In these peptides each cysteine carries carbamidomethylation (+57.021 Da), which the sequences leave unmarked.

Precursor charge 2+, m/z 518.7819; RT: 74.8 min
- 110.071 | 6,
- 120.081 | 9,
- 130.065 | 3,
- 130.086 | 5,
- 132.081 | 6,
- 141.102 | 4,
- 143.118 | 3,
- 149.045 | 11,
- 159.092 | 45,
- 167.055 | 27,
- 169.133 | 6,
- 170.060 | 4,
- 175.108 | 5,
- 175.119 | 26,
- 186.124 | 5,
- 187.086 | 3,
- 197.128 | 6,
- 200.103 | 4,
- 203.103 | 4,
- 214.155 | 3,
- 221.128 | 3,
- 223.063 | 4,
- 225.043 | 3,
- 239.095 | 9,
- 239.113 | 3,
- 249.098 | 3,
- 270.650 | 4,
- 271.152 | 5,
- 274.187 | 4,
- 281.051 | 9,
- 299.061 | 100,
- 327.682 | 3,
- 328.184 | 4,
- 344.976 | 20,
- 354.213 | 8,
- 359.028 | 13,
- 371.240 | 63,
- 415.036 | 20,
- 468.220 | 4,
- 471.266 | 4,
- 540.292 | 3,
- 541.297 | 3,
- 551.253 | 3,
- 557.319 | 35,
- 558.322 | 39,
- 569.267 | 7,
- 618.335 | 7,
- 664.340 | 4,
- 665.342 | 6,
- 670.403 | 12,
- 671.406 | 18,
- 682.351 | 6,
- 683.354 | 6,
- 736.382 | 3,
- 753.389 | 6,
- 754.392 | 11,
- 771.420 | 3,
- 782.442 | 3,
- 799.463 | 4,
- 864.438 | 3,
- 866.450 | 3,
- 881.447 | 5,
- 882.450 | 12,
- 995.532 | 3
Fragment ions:
| m/z | ion |
|---|---|
| 175.119 | y(1) +R |
| 471.266 | y(5) |
| 618.335 | y(6) +F |
| 866.450 | y(8) +TF |
| 143.118 | a(2) |
| 120.081 | F immonium |
Peptide candidates: {"GITFFGPAAR": "90%"}
Molecular formula: C49H73N13O12
Monoisotopic mass: 1035.5502 Da
Mass error: -0.9 ppm
Bond coverage: 4 of 9
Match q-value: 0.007
Source protein: Nuclear transport regulator (A0A0F7SK61)
Order taken from the database: G1-I2, T3-F4, G6-A9
Likely co-fragmented peptide: TTQHTLAQIWPVR, charge 3, m/z 517.62; its peaks: b(2) 203.103, y(2) 274.187, y(3) 371.240, b(4) 468.220, y(4) 557.319, b(5) 569.267, y(5) 670.403, b(6) 682.351, b(7) 753.389, b(8) 881.447

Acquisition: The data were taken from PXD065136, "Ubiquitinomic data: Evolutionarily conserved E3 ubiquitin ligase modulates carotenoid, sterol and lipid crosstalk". The sample material stems from Phaffia rhodozyma. The sample: strain: CBS 6938; material: cells; time: 12 h culture; extract: K-ε-GG ubiquitin remnant peptide enrichment. Digest: trypsin. Data were collected with HCD fragmentation on Q Exactive HF-X.